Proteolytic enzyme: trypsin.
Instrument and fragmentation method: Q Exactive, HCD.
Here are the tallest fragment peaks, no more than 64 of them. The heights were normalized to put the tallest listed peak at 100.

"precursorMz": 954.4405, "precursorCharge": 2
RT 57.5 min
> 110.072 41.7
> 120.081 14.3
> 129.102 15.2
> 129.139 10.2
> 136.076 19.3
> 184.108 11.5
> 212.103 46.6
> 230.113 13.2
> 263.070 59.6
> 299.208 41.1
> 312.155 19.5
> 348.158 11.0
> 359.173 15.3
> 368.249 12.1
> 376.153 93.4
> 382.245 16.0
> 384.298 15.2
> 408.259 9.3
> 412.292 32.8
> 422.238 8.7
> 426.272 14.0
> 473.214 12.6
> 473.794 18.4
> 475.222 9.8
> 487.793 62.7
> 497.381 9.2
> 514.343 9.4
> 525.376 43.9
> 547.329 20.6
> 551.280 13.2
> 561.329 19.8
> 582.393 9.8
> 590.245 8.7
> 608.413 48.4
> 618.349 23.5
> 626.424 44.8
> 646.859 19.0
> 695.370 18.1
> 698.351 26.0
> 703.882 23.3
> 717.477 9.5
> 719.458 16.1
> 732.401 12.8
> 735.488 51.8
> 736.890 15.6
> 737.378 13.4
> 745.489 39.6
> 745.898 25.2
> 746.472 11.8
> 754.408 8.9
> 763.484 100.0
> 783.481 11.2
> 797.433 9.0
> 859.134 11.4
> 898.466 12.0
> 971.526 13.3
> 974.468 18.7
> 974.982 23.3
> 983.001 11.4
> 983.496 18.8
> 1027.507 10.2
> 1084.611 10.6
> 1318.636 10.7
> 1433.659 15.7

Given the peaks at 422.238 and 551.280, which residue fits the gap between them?
They sit 129.042 apart, and that matches glutamate (E) (residue mass 129.043).

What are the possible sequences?
- M[Oxidation]DLVDYQETVFEQFK (prob. 0.99)

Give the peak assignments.
376.153  b3
263.070  b2
698.351  y5
312.155  b3-CH4SO
136.076  Y immonium
1433.659  y11
129.102  y1-H2O
120.081  F immonium
551.280  y4
898.466  y7
348.158  a3
1318.636  y10
1027.507  y8
475.222  b4
590.245  b5
422.238  y3

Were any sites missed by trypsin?
No, none.

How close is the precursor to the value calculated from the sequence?
Against the calculated m/z of 954.4402, the error is +0.3 ppm.